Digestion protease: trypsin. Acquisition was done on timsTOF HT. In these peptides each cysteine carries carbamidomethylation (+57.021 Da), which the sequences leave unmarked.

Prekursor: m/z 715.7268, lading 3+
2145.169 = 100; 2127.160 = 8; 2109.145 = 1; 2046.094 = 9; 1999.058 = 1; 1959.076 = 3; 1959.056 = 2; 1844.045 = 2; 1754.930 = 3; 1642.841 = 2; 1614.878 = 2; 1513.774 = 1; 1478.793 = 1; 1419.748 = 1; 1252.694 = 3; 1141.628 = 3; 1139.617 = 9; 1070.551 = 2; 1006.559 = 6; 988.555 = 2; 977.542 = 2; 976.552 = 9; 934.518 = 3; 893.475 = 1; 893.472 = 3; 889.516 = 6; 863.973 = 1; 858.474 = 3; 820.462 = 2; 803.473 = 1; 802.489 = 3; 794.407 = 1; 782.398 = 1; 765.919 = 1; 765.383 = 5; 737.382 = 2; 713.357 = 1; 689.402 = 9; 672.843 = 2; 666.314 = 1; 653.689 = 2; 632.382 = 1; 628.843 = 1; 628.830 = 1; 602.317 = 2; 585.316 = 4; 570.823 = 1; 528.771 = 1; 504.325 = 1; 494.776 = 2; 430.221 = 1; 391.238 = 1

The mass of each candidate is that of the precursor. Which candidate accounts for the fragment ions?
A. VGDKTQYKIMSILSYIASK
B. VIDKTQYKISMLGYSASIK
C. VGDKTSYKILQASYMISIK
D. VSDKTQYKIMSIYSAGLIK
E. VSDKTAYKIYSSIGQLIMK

E. b and y ions with a match: 2 for A, 5 for B, 2 for C, 6 for D and 24 for E.

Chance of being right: 99%
Peak annotations:
y3: 391.238
b9-H2O 2+: 494.776
y4: 504.325
b10 2+: 585.316
b6: 602.317
b11 2+: 628.830
y5: 632.382
y17 3+: 653.689
y6: 689.402
a7: 737.382
b7: 765.383
y7: 802.489
y15 2+: 858.474
y8: 889.516
b8: 893.472
b17 2+: 934.518
y9: 976.552
b9-H2O: 988.555
b9: 1006.559
y10: 1139.617
y11: 1252.694
b14: 1513.774
y14: 1614.878
b16: 1754.930
y16: 1844.045
y17: 1959.056
b18: 1999.058
y18: 2046.094
p: 2145.169